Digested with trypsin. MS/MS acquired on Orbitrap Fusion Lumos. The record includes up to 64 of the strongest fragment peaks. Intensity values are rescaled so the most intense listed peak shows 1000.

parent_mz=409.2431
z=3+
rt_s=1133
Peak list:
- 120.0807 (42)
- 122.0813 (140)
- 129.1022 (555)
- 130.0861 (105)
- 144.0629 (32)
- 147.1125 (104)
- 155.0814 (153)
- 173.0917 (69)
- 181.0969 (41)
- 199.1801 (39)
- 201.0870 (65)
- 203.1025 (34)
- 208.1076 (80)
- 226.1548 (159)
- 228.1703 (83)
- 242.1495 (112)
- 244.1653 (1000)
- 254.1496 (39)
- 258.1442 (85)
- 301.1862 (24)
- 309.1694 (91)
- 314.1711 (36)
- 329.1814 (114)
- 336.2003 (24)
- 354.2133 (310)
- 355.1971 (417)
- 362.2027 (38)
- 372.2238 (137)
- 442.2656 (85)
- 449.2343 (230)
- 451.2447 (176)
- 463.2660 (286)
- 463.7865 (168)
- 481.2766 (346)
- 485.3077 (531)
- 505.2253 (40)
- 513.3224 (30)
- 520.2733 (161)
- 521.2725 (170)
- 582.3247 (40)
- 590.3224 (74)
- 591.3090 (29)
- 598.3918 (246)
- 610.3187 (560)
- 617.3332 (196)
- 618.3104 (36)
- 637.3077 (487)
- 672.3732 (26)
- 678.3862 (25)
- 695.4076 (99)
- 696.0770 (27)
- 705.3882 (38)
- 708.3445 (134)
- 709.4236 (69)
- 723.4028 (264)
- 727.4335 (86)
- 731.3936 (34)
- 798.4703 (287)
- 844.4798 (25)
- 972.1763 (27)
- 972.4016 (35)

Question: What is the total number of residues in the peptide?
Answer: Its length is 11 residues.

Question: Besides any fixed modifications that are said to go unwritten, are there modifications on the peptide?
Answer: Nope.

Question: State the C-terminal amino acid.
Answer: K, that is, lysine.

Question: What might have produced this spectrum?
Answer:
- EAVKAEIIQPK 99%

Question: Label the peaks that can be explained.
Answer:
y1 +K	147.1125
y2 +P	244.1653
y3 +Q	372.2238
y4 +I	485.3077
y5 +I	598.3918
y6 +E	727.4335
y7 +A	798.4703
y8^2+ +K	463.7865
y9^2+ +V	513.3224
b2 +EA	201.0870
y1-H2O	129.1022
y1-NH3	130.0861
y2-H2O	226.1548
y3-H2O	354.2133
y3-NH3	355.1971
y6-H2O	709.4236
b5-H2O	481.2766
b6-H2O	610.3187
b7-H2O	723.4028
b7-H2O^2+	362.2027
a2	173.0917
int. VK	228.1703
int. IQ	242.1495
int. AEI	314.1711
int. KAE	329.1814
int. KAEI	442.2656
Likely co-fragmented peptide: RFFADAASSQK/3 at m/z 409.88, with y4 449.2343, b3 451.2447, y5 520.2733, y6 591.3090, b5 637.3077, b6 708.3445